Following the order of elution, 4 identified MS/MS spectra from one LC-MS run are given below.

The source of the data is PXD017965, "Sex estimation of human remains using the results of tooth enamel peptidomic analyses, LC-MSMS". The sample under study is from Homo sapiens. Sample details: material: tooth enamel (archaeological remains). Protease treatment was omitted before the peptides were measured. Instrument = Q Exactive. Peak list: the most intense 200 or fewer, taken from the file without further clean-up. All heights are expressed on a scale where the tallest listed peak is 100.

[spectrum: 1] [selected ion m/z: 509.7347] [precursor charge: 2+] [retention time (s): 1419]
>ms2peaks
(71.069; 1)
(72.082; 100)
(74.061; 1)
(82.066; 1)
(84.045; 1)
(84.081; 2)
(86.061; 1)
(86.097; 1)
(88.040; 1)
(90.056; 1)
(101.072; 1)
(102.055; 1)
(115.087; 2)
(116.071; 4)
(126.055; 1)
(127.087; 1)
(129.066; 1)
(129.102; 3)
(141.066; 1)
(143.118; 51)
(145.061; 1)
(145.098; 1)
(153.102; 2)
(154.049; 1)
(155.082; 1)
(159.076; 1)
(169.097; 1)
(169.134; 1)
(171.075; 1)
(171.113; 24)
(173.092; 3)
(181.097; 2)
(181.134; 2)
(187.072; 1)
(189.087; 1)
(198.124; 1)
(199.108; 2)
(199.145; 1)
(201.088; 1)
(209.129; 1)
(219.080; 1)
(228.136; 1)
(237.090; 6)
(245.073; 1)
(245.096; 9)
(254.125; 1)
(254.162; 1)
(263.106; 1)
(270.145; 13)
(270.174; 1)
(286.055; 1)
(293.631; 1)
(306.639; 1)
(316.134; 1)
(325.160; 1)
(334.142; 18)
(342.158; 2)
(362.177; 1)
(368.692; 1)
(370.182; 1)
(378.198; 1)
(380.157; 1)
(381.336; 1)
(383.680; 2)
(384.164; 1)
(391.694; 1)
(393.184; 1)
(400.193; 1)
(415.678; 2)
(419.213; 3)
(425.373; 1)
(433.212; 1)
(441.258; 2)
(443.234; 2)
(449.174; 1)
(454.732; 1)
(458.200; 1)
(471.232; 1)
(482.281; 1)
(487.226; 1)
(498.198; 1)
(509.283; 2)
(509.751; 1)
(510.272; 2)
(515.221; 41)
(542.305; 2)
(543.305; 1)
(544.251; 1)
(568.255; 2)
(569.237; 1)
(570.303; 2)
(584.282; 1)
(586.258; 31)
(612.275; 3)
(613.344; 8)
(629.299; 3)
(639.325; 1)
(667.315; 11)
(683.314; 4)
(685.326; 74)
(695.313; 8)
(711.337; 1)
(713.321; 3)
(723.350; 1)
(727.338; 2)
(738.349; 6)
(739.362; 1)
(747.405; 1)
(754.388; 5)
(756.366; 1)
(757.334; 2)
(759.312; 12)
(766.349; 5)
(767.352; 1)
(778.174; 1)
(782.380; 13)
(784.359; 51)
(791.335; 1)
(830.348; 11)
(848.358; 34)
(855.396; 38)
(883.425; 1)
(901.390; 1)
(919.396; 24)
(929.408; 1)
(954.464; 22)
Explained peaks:
72.082  imm V
84.045  imm E-H2O
88.040  imm D
90.056  y1
101.072  int AG-CO
102.055  imm E
129.066  int AG
143.118  a2
153.102  b2-H2O
171.113  b2
173.092  y2-CH4SO
219.080  y2-H2O
228.136  b3
237.090  y2
245.073  int ED
245.096  int PM[+15.9949]
270.145  y3-CH4SO
316.134  y3-H2O
334.142  y3
391.694  b8(2+)
400.193  int GGRE
415.678  y8-H2O(2+)
441.258  b5
449.174  y4
458.200  int GRED
542.305  a6
543.305  a6 M+1
570.303  b6
667.315  b7-H2O
685.326  b7
727.338  y7-CH4SO
754.388  a8
782.380  b8
784.359  y8-CH4SO
791.335  y7
830.348  y8-H2O
848.358  y8
855.396  y9-CH4SO
901.390  y9-H2O
919.396  y9
929.408  b9
What it could be:
- VAGGREDPM[+15.9949]A [0.99]

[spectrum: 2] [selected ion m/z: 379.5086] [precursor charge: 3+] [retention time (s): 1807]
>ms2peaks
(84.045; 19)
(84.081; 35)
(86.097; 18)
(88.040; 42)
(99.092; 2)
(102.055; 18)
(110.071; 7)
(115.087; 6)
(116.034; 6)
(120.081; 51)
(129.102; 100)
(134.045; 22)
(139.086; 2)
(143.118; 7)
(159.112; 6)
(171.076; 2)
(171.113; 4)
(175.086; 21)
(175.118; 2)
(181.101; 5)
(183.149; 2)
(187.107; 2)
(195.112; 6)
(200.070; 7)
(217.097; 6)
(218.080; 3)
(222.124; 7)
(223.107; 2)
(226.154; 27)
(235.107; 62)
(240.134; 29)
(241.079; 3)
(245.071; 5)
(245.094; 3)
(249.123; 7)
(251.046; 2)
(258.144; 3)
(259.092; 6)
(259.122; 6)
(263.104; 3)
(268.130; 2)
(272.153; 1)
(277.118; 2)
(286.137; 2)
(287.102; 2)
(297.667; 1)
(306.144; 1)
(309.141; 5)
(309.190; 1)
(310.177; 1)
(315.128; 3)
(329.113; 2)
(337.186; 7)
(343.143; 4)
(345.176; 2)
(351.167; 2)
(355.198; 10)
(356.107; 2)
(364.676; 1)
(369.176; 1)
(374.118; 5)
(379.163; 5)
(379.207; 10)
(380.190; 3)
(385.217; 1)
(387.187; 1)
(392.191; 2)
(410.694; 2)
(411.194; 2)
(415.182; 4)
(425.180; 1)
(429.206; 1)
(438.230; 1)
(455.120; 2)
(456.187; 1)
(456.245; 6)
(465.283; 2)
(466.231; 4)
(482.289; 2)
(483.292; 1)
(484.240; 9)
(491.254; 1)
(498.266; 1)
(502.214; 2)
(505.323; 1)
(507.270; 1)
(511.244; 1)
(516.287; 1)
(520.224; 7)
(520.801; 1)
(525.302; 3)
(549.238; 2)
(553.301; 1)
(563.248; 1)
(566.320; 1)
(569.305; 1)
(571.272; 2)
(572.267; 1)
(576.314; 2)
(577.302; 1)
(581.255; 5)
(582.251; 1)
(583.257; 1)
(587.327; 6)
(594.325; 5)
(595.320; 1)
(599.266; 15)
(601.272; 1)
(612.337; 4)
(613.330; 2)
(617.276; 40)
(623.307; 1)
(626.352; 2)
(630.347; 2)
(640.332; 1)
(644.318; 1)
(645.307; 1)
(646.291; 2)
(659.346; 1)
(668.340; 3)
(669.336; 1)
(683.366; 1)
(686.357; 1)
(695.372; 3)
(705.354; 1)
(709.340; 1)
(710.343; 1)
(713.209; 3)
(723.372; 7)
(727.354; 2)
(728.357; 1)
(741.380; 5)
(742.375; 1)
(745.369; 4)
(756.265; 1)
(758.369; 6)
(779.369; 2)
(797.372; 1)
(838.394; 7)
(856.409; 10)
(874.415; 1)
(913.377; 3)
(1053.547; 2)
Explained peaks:
84.045  imm E-H2O
84.081  imm K-NH3
88.040  a1
102.055  imm E
116.034  y1-H2O
120.081  imm F
134.045  y1
235.107  a2
245.071  y2-H2O
249.123  y6(3+)
309.141  b5(2+)
364.676  b6-NH3(2+)
374.118  y3-H2O
429.206  b7-NH3(2+)
502.214  b4-H2O
511.244  y8(2+)
520.224  b4
599.266  b5-H2O
617.276  b5
727.354  b6-H2O
728.357  b6-H2O M+1
745.369  b6
856.409  b7-H2O
874.415  b7
What it could be:
- DFEKPKEED [0.98]

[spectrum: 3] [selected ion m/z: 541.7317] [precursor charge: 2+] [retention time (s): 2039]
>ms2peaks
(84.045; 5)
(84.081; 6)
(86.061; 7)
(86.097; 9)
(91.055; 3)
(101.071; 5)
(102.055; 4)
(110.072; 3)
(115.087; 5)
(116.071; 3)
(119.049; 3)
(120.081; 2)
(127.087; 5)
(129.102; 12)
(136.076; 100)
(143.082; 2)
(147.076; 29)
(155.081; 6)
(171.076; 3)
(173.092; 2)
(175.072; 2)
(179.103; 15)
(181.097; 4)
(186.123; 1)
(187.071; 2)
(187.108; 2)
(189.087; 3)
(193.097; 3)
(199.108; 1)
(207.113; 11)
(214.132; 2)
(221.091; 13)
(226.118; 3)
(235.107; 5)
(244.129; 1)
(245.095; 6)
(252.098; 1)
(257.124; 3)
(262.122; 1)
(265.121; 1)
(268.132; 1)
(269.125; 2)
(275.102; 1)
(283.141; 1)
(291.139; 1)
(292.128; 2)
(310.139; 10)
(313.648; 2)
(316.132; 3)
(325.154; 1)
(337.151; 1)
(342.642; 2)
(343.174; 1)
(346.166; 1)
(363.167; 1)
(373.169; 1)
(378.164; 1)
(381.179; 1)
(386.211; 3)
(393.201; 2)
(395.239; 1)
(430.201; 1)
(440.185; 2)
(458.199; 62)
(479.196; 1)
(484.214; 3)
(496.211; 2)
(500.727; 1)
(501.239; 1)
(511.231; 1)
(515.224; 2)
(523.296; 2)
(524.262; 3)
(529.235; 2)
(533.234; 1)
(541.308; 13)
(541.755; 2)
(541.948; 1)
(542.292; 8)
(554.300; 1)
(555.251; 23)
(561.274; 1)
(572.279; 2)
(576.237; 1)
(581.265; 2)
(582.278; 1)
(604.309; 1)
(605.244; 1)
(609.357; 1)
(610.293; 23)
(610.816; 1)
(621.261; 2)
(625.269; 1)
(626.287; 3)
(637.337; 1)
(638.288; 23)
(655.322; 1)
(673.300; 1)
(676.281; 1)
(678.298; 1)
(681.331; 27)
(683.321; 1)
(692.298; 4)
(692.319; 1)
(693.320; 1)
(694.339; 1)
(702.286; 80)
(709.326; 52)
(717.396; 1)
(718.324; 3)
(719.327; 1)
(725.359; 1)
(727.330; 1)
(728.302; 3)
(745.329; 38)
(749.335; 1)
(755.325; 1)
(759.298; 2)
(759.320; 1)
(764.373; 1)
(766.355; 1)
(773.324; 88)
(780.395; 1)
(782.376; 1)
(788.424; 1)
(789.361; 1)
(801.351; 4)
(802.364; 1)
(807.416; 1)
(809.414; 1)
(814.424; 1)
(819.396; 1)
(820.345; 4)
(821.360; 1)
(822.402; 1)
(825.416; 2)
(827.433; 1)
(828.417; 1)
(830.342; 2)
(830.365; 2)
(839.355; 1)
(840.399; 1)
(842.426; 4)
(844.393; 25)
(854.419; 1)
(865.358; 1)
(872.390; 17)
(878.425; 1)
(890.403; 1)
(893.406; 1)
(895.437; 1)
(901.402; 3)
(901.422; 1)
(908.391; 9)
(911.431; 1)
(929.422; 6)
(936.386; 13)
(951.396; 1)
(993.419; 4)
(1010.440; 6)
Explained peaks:
84.045  imm E-H2O
102.055  imm E
136.076  imm Y
147.076  y2
193.097  int YG-CO
207.113  int AY-CO
214.132  b2
221.091  int YG
235.107  int AY
245.095  int PM[+15.9949]
269.125  b5-H2O(2+)
292.128  y3-H2O
310.139  y3
316.132  int PM[+15.9949]A
342.642  b6-H2O(2+)
343.174  b3
363.167  y4-H2O
378.164  b7-H2O(2+)
381.179  y4
430.201  a4
440.185  b4-H2O
458.199  b4
479.196  int PM[+15.9949]AY
555.251  b5
561.274  y6-CH4SO
625.269  y6
638.288  b6-CH4SO
702.286  b6
709.326  b7-CH4SO
745.329  a7
773.324  b7
872.390  b8-CH4SO
908.391  a8
929.422  b9-CH4SO
936.386  b8
What it could be:
- GREDPM[+15.9949]AYGA [0.99]

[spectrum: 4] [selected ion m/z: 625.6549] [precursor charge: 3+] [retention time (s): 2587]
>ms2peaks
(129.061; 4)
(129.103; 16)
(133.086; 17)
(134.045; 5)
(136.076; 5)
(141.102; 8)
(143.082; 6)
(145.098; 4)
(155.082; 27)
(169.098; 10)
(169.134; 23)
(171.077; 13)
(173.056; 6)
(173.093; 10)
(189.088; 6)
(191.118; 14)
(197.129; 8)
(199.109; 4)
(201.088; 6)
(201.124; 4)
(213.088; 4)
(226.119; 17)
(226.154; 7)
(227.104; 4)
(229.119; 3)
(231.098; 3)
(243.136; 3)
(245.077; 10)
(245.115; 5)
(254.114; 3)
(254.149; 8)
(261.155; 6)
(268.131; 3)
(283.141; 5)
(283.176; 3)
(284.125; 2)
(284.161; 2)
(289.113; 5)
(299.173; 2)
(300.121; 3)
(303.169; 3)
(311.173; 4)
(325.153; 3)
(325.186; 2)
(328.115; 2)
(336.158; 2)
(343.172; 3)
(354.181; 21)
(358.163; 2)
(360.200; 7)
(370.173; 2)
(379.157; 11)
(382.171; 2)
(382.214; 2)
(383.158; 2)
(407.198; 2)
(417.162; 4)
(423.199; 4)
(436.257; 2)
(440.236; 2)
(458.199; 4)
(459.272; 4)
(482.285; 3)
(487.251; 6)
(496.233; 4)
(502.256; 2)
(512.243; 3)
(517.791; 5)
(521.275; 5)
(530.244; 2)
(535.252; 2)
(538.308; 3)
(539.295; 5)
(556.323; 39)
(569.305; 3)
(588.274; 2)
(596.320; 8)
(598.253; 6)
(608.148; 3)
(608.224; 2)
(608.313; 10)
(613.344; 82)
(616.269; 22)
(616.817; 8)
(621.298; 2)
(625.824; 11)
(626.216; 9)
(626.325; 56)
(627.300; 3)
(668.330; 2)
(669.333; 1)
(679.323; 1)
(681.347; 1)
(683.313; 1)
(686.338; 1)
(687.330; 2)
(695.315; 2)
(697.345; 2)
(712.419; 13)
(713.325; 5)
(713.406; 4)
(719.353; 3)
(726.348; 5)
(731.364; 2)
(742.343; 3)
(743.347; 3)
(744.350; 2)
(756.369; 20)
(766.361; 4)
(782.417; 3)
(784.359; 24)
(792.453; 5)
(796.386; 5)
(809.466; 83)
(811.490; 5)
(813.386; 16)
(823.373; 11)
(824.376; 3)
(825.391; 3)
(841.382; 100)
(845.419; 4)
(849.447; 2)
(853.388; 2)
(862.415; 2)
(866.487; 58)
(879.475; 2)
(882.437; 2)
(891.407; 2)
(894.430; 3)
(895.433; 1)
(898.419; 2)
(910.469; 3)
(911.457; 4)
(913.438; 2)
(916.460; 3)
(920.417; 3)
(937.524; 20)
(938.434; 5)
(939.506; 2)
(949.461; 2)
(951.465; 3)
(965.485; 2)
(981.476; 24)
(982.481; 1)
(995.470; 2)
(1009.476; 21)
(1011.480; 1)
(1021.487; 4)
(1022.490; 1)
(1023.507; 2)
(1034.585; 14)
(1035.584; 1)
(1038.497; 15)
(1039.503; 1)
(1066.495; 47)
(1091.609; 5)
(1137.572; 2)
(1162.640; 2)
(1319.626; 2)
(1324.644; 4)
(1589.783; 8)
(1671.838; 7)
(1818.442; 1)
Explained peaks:
141.102  int PA-CO
155.082  int GP
169.098  int PA
169.134  int PV-CO
197.129  int PV
213.088  int ET-H2O
226.119  int GPA
231.098  int ET
254.149  int GPV
283.141  int GPAG
300.121  b6-NH3(2+)
311.173  int GPVG
325.186  int AGPV
343.172  y4-NH3
360.200  y4
458.199  b4
459.272  y5
496.233  b11-H2O(2+)
517.791  y12(2+)
539.295  y6-NH3
556.323  y6
588.274  a6
596.320  y7-NH3
598.253  b6-H2O
613.344  y7
616.269  b6
695.315  b7-H2O
712.419  y8
713.325  b7
756.369  a8
766.361  b8-H2O
784.359  b8
809.466  y9
813.386  a9
823.373  b9-H2O
824.376  b9-H2O M+1
825.391  b9-H2O M+2
841.382  b9
866.487  y10
920.417  b10-H2O
937.524  y11
938.434  b10
981.476  a11
982.481  a11 M+1
1009.476  b11
1034.585  y12
1035.584  y12 M+1
1038.497  a12
1039.503  a12 M+1
1066.495  b12
1091.609  y13
1162.640  y14
1319.626  b15
What it could be:
- DRGETGPAGPAGPVGPVGARG [0.99]